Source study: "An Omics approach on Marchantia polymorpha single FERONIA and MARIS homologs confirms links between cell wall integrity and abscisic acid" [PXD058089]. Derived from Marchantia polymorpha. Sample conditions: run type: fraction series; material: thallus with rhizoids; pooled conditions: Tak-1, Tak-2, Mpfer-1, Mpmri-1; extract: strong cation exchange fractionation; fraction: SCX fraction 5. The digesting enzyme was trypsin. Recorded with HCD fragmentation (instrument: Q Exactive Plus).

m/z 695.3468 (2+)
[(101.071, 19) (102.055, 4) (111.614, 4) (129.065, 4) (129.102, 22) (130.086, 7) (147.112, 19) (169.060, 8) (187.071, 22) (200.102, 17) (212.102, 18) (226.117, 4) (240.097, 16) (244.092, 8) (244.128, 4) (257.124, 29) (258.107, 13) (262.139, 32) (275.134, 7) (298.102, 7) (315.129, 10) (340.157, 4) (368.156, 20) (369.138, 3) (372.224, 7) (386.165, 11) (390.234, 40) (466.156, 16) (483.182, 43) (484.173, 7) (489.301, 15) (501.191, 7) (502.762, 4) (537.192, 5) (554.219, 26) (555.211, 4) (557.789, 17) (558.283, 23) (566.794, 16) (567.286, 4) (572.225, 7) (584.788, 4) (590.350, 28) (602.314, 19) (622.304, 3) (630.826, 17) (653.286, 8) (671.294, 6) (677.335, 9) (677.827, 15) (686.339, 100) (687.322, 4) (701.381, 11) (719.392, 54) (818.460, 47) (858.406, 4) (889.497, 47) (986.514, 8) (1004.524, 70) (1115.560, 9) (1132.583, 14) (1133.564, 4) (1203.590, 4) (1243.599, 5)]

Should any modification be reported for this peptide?
None.

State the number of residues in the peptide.
The peptide has 13 residues.

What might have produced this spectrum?
EGAQDAVETVKDK, 99%

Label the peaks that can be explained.
imm(Q) at 101.071 | a1 at 102.055 | int(GA) at 129.065 | y1-H2O at 129.102 | y1-NH3 at 130.086 | y1 at 147.112 | b2-H2O at 169.060 | b2 at 187.071 | int(AQ) at 200.102 | b3-H2O at 240.097 | int(QD) at 244.092 | y2-H2O at 244.128 | int(GAQ) at 257.124 | b3 at 258.107 | y2 at 262.139 | int(AQD) at 315.129 | b4-H2O at 368.156 | b4-NH3 at 369.138 | y3-H2O at 372.224 | b4 at 386.165 | y3 at 390.234 | b5-H2O at 483.182 | y4 at 489.301 | b5 at 501.191 | y9^2 at 502.762 | b6-H2O at 554.219 | y10-H2O^2 at 557.789 | y10-NH3^2 at 558.283 | y10^2 at 566.794 | b6 at 572.225 | y5 at 590.350 | y11^2 at 602.314 | y12^2 at 630.826 | b7-H2O at 653.286 | b7 at 671.294 | p-H2O^2 at 686.339 | y6-H2O at 701.381 | y6 at 719.392 | y7 at 818.460 | y8 at 889.497 | y9-H2O at 986.514 | y9 at 1004.524 | y10-NH3 at 1115.560 | y10 at 1132.583

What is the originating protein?
Uncharacterized protein (AXG93_638s1160, A0A176W525), residues 104 to 116.